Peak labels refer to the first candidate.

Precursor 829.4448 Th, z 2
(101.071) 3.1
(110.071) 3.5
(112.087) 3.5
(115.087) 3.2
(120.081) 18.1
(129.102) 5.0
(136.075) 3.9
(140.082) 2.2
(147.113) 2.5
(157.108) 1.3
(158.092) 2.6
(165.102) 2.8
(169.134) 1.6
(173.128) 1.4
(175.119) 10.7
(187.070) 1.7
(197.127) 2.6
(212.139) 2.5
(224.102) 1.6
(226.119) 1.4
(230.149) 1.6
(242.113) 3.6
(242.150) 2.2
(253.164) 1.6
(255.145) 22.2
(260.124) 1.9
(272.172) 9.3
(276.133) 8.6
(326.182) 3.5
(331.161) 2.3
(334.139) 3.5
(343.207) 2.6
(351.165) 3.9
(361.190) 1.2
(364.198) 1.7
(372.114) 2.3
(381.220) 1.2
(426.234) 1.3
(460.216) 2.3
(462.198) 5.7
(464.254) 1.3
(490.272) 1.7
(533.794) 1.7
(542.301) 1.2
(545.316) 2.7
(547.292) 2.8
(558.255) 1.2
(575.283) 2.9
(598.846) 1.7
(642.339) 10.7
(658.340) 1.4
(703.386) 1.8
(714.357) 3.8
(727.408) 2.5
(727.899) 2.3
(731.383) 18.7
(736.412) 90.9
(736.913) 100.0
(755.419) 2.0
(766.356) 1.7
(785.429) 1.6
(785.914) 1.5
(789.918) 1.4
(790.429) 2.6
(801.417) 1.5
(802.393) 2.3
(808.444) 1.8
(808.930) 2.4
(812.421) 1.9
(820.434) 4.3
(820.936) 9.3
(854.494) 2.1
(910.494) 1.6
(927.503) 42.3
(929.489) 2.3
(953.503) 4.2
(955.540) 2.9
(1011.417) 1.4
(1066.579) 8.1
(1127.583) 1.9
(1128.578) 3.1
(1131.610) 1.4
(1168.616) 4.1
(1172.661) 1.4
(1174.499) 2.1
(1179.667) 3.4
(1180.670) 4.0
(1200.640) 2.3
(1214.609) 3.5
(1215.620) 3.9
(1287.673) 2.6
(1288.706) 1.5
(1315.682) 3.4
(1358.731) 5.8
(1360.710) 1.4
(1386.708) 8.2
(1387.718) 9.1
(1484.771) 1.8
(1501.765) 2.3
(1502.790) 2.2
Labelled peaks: 175.119 -> y1 +R, 272.172 -> y2 +P, 343.207 -> y3 +A, 490.272 -> y4 +F, 547.292 -> y5 +G, 542.301 -> y10++, 598.846 -> y11++ +L, 736.412 -> y13++ +FQ, 187.070 -> b2 +AD, 334.139 -> b3 +F, 462.198 -> b4 +Q, 575.283 -> b5 +L, 731.383 -> b6 +R, 927.503 -> b8 +PV, 464.254 -> b8++, 1168.616 -> b11 +PSG, 1315.682 -> b12 +F, 658.340 -> b12++, 1386.708 -> b13 +A, 157.108 -> y1-H2O, 158.092 -> y1-NH3, 255.145 -> y2-NH3, 326.182 -> y3-NH3, 1066.579 -> y10-NH3, 533.794 -> y10-NH3++, 1179.667 -> y11-NH3, 727.408 -> y13-H2O++, 727.899 -> y13-NH3++, 558.255 -> b5-NH3, 714.357 -> b6-NH3, 910.494 -> b8-NH3, 703.386 -> a6, 820.434 -> prec-H2O++, 820.936 -> prec-NH3++, 169.134 -> int PV-CO, 197.127 -> int PV, 224.102 -> int PSG-H2O, 242.113 -> int PSG, 242.150 -> int QL, 276.133 -> int FQ, 460.216 -> int PSGFA, 545.316 -> int FQLR, 101.071 -> Imm-Q, 112.087 -> Imm-R-NH3, 120.081 -> Imm-F, 736.913 -> y13++ M+1, 1180.670 -> y11-NH3 M+1, 1387.718 -> b13 M+1
Best candidate: ADFQLRPVPSGFAPR (0.99)
Mods: none; Formula: C76H116N22O20; Theoretical neutral mass: 1656.8736 Da; Mass error: +0.9 ppm; Intensity explained: 78%; Backbone bonds with an ion: 11 of 14; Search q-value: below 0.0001; Observed mass: 1656.875 Da; Order not shown by the fragments: A1-D2, P7-V8, P9-S10

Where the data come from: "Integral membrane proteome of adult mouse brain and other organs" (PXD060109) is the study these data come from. The sample derives from Mus musculus. Conditions of this sample: genotype: wild type; material: forebrain; extract: integral membrane fraction (carbonate-extracted); time: adult. The digest was prepared with trypsin.